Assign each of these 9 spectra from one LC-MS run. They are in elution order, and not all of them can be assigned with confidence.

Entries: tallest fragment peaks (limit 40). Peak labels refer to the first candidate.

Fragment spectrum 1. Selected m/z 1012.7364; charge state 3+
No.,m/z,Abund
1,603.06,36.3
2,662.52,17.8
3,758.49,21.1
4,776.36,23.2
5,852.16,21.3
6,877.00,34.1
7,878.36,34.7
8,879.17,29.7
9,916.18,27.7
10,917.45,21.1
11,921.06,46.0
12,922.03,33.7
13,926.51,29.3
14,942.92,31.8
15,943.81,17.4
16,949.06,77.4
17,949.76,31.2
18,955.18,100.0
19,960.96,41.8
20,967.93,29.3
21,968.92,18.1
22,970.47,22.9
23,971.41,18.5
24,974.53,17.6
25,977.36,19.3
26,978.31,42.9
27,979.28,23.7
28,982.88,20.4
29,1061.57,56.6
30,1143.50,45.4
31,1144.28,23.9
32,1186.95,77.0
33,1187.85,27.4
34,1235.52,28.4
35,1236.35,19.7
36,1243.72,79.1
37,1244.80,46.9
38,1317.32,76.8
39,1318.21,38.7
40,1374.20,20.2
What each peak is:
mz,ion
662.52,y6
776.36,y7 +N
603.06,y11^2+
877.00,y16^2+
1186.95,y21^2+
1243.72,y22^2+ +N
1317.32,y23^2+ +M(+15.99)
878.36,y23^3+
977.36,b8-H2O
978.31,y18^2+ or b8-NH3
Putative peptide: SSTQM(+15.99)NSY(+79.97)SDSGYQEAGSFHNSQNVSK
Confidence in the match: 25%
Also possible: SSTQM(+15.99)NSYSDSGY(+79.97)QEAGSFHNSQNVSK 20%; SSTQM(+15.99)NSYSDS(+79.97)GYQEAGSFHNSQNVSK 15%; SSTQM(+15.99)NSYS(+79.97)DSGYQEAGSFHNSQNVSK 5%; anything else 35%
The site of the modification is ambiguous.

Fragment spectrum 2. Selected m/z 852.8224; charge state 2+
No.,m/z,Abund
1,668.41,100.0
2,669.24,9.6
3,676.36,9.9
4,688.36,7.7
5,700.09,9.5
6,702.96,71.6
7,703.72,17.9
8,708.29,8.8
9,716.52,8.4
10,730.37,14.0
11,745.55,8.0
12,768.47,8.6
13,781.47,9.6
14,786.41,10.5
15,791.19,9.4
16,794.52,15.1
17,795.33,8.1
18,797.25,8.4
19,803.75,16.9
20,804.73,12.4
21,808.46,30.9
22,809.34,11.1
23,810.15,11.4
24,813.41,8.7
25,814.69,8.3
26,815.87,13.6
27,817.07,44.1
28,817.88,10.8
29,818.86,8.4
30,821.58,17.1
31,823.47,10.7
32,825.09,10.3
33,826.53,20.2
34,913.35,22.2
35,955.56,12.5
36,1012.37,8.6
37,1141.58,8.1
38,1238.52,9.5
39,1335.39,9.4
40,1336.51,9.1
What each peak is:
mz,ion
826.53,y6
913.35,y7 +S
1012.37,y8 +V
1141.58,y9 +E
1238.52,y10 +P
1335.39,y11 +P
668.41,y11^2+
702.96,y12-H3PO4^2+
781.47,b8-H3PO4
1336.51,y11 isotope
Putative peptide: TTS(+79.97)PPEVSGY(+79.97)SYEK
Confidence in the match: 55%
Also possible: TTS(+79.97)PPEVSGYSY(+79.97)EK 25%; T(+79.97)TSPPEVSGY(+79.97)SYEK 10%
The site of the modification is ambiguous.
Species: Homo sapiens

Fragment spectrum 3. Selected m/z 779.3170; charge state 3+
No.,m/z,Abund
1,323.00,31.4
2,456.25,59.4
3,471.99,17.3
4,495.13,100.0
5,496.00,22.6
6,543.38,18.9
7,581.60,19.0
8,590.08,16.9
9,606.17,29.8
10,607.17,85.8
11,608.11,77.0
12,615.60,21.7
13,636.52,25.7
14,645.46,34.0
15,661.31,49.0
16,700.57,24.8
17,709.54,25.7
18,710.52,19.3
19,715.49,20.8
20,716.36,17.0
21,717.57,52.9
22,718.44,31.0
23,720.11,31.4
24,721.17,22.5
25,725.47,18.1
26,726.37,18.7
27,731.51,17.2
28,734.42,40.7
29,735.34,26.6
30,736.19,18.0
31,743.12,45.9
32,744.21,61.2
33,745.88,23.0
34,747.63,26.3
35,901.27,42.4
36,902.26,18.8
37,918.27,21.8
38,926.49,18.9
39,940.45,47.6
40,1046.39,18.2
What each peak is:
mz,ion
456.25,y4
543.38,y5 +S
901.27,y7 +Y(+79.97)D
581.60,y9^2+ +M(+15.99)I
645.46,y10^2+ +Q
323.00,b6^2+
709.54,y11^2+ or b12-H2O^2+
902.26,y7 isotope
Putative peptide: HGMNGFFQQQM(+15.99)IY(+79.97)DSPPSR
Confidence in the match: 70%
Also possible: HGM(+15.99)NGFFQQQMIYDS(+79.97)PPSR 10%; anything else 20%
The site of the modification is ambiguous.

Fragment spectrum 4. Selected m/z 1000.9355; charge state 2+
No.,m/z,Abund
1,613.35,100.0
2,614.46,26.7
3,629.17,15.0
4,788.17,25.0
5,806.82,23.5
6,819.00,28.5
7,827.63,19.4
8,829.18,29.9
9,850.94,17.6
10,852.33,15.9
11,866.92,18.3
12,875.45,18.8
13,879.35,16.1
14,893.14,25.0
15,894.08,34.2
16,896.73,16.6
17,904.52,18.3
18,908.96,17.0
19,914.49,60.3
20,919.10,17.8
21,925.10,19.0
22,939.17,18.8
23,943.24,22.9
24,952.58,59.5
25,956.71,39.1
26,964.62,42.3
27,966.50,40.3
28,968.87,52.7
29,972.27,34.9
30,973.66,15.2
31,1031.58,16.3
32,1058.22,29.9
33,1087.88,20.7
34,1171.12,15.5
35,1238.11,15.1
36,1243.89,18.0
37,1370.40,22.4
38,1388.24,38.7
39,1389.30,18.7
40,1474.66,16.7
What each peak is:
mz,ion
613.35,y5
827.63,y7 +TL
914.49,y8 +S
1474.66,y12
972.27,b8
1388.24,b12
1370.40,b12-H2O
829.18,a7
614.46,y5 isotope
1389.30,b12 isotope
Putative peptide: SQSSHSY(+79.97)DDSTLPLIDR
Confidence in the match: 95%
Also possible: -
Formula: C80H126N23O35P
Precursor error: +2.0 ppm
Species: Homo sapiens
Order not fixed by the main ion series: S1-H5, S6-D8, T11-L12, P13-R17

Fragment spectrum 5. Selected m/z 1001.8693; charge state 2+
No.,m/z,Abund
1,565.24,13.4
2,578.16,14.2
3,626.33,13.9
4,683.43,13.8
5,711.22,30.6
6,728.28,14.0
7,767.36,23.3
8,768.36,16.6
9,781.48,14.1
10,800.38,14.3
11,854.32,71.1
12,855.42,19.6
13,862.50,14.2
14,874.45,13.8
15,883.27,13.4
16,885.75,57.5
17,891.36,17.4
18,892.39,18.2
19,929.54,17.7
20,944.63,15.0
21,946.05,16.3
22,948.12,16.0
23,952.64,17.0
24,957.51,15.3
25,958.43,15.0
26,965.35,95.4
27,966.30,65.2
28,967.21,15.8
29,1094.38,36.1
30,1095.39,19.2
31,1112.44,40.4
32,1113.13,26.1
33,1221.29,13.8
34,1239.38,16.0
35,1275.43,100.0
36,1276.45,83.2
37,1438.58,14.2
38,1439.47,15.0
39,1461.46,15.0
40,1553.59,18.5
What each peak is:
mz,ion
767.36,y5
854.32,y6 +S
1112.44,y8 +EE
1275.43,y9 +Y
1438.58,y10 +Y
1553.59,y11 +D
565.24,b5
728.28,b6 +Y
891.36,b7 +Y
711.22,b6-NH3
1461.46,b11-H2O
855.42,y6 isotope
1276.45,y9 isotope
1439.47,y10 isotope
Putative peptide: GYNDDYYEESY(+79.97)FTTR
Confidence in the match: 85%
Also possible: anything else 15%
Formula: C86H112N19O35P
Precursor error: -3.3 ppm
Species: Homo sapiens
Order not fixed by the main ion series: G1-D4, Y11-R15

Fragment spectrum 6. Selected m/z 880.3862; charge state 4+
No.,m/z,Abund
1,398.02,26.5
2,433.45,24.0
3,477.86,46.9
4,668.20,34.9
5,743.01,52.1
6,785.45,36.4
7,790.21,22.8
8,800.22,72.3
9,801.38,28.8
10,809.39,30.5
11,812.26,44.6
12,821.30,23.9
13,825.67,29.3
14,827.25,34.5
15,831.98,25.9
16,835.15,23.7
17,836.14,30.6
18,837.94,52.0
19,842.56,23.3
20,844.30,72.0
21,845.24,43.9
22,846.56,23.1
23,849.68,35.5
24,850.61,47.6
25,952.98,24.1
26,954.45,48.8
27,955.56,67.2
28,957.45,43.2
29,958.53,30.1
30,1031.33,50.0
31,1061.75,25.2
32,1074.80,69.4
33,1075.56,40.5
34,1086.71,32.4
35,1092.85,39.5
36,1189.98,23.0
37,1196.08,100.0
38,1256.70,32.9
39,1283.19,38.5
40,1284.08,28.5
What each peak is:
mz,ion
743.01,y13^2+
957.45,y17^2+
1031.33,y18^2+ +F
1074.80,y19^2+ +S
1196.08,y20^2+ +Y(+79.97)
1283.19,y22^2+ +SS
812.26,b8
954.45,b10 +AA
477.86,b10^2+
1061.75,b20^2+
1189.98,b22^2+ +TR
1092.85,b30^3+
433.45,b9-H2O^2+
Putative peptide: RLSPPSSSAASSY(+79.97)SFSDLNSTRGDADM(+15.99)YDLPK
Confidence in the match: 75%
Also possible: anything else 25%

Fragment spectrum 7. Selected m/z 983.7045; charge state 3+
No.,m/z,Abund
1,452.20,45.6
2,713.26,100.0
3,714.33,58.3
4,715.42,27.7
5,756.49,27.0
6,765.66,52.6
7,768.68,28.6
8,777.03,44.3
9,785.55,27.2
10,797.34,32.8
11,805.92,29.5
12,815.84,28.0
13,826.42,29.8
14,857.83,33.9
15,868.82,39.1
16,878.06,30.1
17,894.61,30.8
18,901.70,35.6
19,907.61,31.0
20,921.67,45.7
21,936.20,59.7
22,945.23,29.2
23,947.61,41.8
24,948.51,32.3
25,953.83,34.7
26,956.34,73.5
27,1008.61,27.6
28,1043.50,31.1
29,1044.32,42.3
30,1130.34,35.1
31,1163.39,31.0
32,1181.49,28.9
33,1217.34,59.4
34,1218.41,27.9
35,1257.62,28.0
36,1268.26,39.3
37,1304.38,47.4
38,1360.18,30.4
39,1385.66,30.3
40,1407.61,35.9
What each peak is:
mz,ion
452.20,y4
713.26,y7 +SSS
956.34,y8 +Y(+79.97)
1043.50,y9 +S
1130.34,y10 +S
1217.34,y11 +S
1304.38,y12 +S
777.03,y14^2+ +TF
1163.39,b11
953.83,b18^2+
945.23,b18-H2O^2+ or b18-NH3^2+
714.33,y7 isotope
1218.41,y11 isotope
Putative peptide: RGS(+79.97)FDATGSGFSM(+15.99)TFSSSSY(+79.97)SSSGYGR
Confidence in the match: 35%
Also possible: RGSFDATGS(+79.97)GFSM(+15.99)TFSSSSY(+79.97)SSSGYGR 20%; RGSFDATGSGFS(+79.97)M(+15.99)TFSSSSY(+79.97)SSSGYGR 15%; RGSFDAT(+79.97)GSGFSM(+15.99)TFSSSSY(+79.97)SSSGYGR 10%; anything else 20%
The site of the modification is ambiguous.

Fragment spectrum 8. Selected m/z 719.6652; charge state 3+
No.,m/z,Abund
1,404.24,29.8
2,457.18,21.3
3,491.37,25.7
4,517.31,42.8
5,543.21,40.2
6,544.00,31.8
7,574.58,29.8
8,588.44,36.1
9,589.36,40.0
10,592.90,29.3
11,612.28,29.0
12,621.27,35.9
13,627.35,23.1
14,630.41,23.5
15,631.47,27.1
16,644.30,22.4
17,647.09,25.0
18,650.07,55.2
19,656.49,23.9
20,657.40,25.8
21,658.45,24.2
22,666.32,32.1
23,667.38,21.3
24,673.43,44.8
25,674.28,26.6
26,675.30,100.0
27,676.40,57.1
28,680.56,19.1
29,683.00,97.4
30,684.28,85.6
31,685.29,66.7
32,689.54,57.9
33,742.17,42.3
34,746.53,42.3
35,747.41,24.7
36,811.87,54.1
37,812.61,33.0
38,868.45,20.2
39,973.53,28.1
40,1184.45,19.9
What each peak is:
mz,ion
404.24,y3 +DNR
517.31,y4 +L
588.44,y5 +A
675.30,y6 +S
746.53,y7 +A
973.53,y10 +GGL
1184.45,b10
592.90,b10^2+
621.27,b11^2+ +G
650.07,b12^2+ +G
657.40,y6-H2O
627.35,y13-H2O^2+
612.28,b11-H2O^2+
811.87,b16-H2O^2+
742.17,b14^2+ or y15^2+
868.45,b17-H2O^2+ or b7-H2O
676.40,y6 isotope
747.41,y7 isotope
Putative peptide: TVTY(+79.97)EDPQAVGGLASALDNR
Confidence in the match: 75%
Also possible: T(+79.97)VTYEDPQAVGGLASALDNR 10%; TVT(+79.97)YEDPQAVGGLASALDNR 5%
The site of the modification is ambiguous.
Species: Homo sapiens

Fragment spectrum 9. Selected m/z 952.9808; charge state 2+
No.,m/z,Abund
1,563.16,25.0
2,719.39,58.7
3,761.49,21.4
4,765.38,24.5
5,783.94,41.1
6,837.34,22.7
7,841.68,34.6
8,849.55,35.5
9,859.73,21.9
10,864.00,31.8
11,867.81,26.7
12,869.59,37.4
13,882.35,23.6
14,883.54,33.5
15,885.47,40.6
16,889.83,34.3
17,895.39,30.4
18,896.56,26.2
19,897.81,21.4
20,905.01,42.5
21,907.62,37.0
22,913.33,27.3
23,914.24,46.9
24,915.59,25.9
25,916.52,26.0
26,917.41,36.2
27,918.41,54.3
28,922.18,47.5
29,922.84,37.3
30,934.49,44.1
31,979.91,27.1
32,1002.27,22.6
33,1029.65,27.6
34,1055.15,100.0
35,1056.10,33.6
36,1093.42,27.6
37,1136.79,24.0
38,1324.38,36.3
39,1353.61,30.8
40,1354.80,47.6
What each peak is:
mz,ion
907.62,b8
Putative peptide: HFHLLSDGSNTLSVSYK
Confidence in the match: 60%
Also possible: anything else 40%

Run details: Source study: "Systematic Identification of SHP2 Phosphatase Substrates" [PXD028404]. Organism of origin: Homo sapiens. The study identifies direct substrates of the tyrosine phosphatase SHP2 (PTPN11) by combining three phosphoproteomic experiments in SHP2-knockout HEK293 cells re-expressing wild-type or substrate-trapping (C459S/D425A) SHP2 after EGF stimulation. The experiments are pull-down of the trapping mutant complex, global phosphotyrosine profiling, and an in vitro dephosphorylation assay of vanadate-released trapped substrates. DOK1 pull-downs were used for validation. Sample conditions: strain: HEK293 SHP2 knockout; material: cells; genotype: SHP2 C459S/D425A substrate-trapping mutant. Enzyme: trypsin. Instrument: LTQ Orbitrap Velos; fragmentation: CID. Fragment tolerance: 0.5 m/z.